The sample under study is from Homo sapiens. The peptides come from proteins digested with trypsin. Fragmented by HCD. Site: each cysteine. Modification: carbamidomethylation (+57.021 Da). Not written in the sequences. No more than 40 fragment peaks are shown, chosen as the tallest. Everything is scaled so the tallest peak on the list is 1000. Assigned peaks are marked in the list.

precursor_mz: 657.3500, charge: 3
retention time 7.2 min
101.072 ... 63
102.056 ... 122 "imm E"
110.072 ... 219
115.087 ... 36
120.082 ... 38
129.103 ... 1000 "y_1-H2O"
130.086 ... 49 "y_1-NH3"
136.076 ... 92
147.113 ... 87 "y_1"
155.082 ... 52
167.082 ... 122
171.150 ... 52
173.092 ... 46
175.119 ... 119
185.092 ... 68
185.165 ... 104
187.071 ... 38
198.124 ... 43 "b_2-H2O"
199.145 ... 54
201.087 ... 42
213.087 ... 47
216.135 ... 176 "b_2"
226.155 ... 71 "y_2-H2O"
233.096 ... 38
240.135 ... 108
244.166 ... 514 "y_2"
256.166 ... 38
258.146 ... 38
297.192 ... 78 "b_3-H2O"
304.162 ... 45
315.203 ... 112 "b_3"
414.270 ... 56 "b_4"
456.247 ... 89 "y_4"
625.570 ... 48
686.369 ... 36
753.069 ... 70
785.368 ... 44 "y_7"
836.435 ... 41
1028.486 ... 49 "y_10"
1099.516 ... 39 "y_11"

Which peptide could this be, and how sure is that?
SKVVVTEKAAATAEEPDPK (confident)